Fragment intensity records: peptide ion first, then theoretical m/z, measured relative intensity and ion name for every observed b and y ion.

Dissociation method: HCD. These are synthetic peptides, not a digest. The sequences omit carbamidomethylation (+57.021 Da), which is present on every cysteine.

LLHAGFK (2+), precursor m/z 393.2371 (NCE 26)
147.113 -- 11 [y1]
227.175 -- 14 [b2]
280.153 -- 75 [y5++]
294.181 -- 3 [y2]
336.695 -- 38 [y6++]
351.203 -- 15 [y3]
364.234 -- 12 [b3]
422.240 -- 36 [y4]
435.271 -- 2 [b4]
492.293 -- 4 [b5]
559.299 -- 100 [y5]
639.361 -- 5 [b6]
672.383 -- 45 [y6]

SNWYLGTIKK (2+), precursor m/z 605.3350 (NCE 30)
147.113 -- 21 [y1]
202.082 -- 60 [b2]
275.208 -- 21 [y2]
388.162 -- 43 [b3]
388.292 -- 6 [y3]
489.340 -- 6 [y4]
504.797 -- 36 [y8++]
546.361 -- 59 [y5]
551.225 -- 11 [b4]
561.819 -- 10 [y9++]
659.445 -- 81 [y6]
664.309 -- 5 [b5]
822.508 -- 100 [y7]
1008.588 -- 67 [y8]

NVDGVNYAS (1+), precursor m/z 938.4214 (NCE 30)
214.119 -- 65 [b2]
329.146 -- 24 [b3]
340.150 -- 4 [y3]
386.167 -- 100 [b4]
485.235 -- 29 [b5]
599.278 -- 11 [b6]
762.342 -- 26 [b7]
833.379 -- 4 [b8]

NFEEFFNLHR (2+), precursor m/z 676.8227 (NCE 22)
175.119 -- 38 [y1]
262.119 -- 100 [b2]
312.178 -- 46 [y2]
391.161 -- 57 [b3]
417.224 -- 3 [y6++]
425.262 -- 19 [y3]
481.746 -- 5 [y7++]
520.204 -- 37 [b4]
539.305 -- 39 [y4]
546.267 -- 55 [y8++]
619.801 -- 50 [y9++]
667.272 -- 16 [b5]
686.373 -- 61 [y5]
814.341 -- 6 [b6]
833.442 -- 57 [y6]
928.384 -- 3 [b7]
962.484 -- 58 [y7]
1041.468 -- 7 [b8]
1091.527 -- 70 [y8]
1178.526 -- 12 [b9]

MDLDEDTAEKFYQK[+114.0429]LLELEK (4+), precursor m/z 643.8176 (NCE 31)
147.113 -- 20 [y1]
247.075 -- 89 [b2]
276.155 -- 13 [y2]
360.159 -- 12 [b3]
389.239 -- 20 [y3]
475.186 -- 11 [b4]
493.798 -- 9 [y7++]
518.282 -- 33 [y4]
557.827 -- 5 [y8++]
604.228 -- 5 [b5]
618.672 -- 5 [y14+++]
631.366 -- 75 [y5]
639.359 -- 5 [y9++]
712.893 -- 5 [y10++]
719.255 -- 10 [b6]
738.371 -- 41 [y17+++]
744.450 -- 55 [y6]
776.065 -- 30 [y18+++]
814.408 -- 34 [y19+++]
841.462 -- 38 [y12++]
876.980 -- 51 [y13++]
927.504 -- 45 [y14++]
985.017 -- 63 [y15++]
1020.383 -- 5 [b9]
1049.539 -- 47 [y16++]
1107.052 -- 100 [y17++]
1114.647 -- 9 [y8]
1277.710 -- 6 [y9]
1424.778 -- 7 [y10]

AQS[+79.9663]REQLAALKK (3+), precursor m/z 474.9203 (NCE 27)
147.113 -- 25 [y1]
200.103 -- 17 [b2]
230.168 -- 2 [y4++]
262.105 -- 2 [b4++]
265.687 -- 10 [y5++]
275.208 -- 16 [y2]
322.229 -- 9 [y6++]
326.626 -- 5 [b5++]
367.101 -- 2 [b3]
386.258 -- 3 [y7++]
388.292 -- 12 [y3]
390.655 -- 29 [b6++]
447.197 -- 15 [b7++]
459.329 -- 57 [y4]
482.716 -- 7 [b8++]
518.235 -- 3 [b9++]
523.202 -- 2 [b4]
528.830 -- 11 [y9++]
530.366 -- 100 [y5]
612.329 -- 36 [y10++]
643.450 -- 36 [y6]
652.245 -- 10 [b5]
676.358 -- 3 [y11++]
771.509 -- 3 [y7]
780.304 -- 30 [b6]
893.388 -- 3 [b7]
1035.462 -- 3 [b9]
1148.546 -- 5 [b10]

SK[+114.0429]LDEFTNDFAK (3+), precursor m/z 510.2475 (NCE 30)
147.113 -- 17 [y1]
183.113 -- 2 [y3++]
218.150 -- 16 [y2]
279.648 -- 2 [b4++]
330.177 -- 17 [b2]
344.169 -- 3 [b5++]
348.172 -- 7 [y6++]
365.218 -- 21 [y3]
421.706 -- 4 [y7++]
443.261 -- 12 [b3]
468.227 -- 5 [b7++]
480.245 -- 22 [y4]
558.288 -- 15 [b4]
582.762 -- 4 [b9++]
594.288 -- 69 [y5]
687.331 -- 58 [b5]
695.336 -- 100 [y6]
834.399 -- 18 [b6]
842.404 -- 18 [y7]
971.447 -- 4 [y8]
1086.474 -- 2 [y9]

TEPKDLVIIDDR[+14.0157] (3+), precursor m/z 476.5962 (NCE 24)
189.135 -- 12 [y1]
231.098 -- 35 [b2]
266.640 -- 15 [y4++]
304.162 -- 27 [y2]
323.182 -- 21 [y5++]
342.682 -- 3 [b6++]
392.216 -- 7 [b7++]
419.188 -- 61 [y3]
448.758 -- 2 [b8++]
532.273 -- 100 [y4]
550.819 -- 2 [y9++]
571.272 -- 1 [b5]
599.346 -- 78 [y10++]
645.357 -- 71 [y5]
663.867 -- 3 [y11++]
684.356 -- 29 [b6]
744.425 -- 6 [y6]
783.425 -- 60 [b7]
857.509 -- 2 [y7]
896.509 -- 17 [b8]
972.536 -- 6 [y8]

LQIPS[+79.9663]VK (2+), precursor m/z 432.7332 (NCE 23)
147.113 -- 5 [y1]
242.150 -- 100 [b2]
246.181 -- 5 [y2]
355.234 -- 16 [b3]
376.191 -- 3 [y6++]
413.180 -- 7 [y3]
510.232 -- 28 [y4]
623.316 -- 58 [y5]
751.375 -- 4 [y6]